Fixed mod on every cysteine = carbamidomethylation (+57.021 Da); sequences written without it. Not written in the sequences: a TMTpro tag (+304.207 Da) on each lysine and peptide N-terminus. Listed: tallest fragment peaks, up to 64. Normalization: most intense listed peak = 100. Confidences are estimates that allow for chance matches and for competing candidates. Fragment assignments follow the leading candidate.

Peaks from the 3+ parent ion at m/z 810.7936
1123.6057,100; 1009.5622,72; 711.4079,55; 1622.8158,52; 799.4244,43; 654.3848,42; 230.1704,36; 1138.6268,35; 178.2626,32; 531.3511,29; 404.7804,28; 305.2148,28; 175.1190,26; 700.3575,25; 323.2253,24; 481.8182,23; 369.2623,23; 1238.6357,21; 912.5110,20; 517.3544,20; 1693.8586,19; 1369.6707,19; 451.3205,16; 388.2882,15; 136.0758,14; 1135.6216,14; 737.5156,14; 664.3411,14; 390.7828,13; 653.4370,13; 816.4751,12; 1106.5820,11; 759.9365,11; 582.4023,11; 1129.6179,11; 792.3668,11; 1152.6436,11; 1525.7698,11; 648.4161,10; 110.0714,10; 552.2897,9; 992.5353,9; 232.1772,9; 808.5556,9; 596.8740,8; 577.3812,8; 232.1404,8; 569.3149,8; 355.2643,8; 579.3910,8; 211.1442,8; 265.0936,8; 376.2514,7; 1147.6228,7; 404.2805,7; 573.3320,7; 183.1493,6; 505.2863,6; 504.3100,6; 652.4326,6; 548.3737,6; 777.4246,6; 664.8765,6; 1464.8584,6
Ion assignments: y1 +R (175.12) | y5 (700.36) | y6 +V (799.42) | y7 +L (912.51) | y8 +P (1009.56) | y8++ (505.29) | y9 +N (1123.61) | y10 +D (1238.64) | y11 +M (1369.67) | y13 +GV (1525.77) | y14 +P (1622.82) | y15 +A (1693.86) | b1 +K (737.52) | b1++ (369.26) | b2 +A (808.56) | b2++ (404.78) | b4++ +PG (481.82) | b5++ +V (531.35) | b6++ +M (596.87) | b7++ +D (654.38) | b8++ +N (711.41) | b9++ +P (759.94) | b10++ +L (816.48) | y8-NH3 (992.54) | y9-NH3 (1106.58) | PL-CO internal (183.15) | PL internal (211.14) | imm. H (110.07) | intact tag (305.21)
Peptide matches: {"KAPGVMDNPLVM[Oxidation]HQLR": "55%", "KAPGVMDNPLVMH[Oxidation]QLR": "40%"}
Organism: Mus musculus

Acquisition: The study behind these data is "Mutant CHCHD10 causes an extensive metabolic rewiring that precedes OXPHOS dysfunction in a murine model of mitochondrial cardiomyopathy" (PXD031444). Source organism: Mus musculus. Experimental condition: material: heart. The protein sample was treated with trypsin for digestion. Fragmentation by HCD; spectra measured on Orbitrap Fusion Lumos.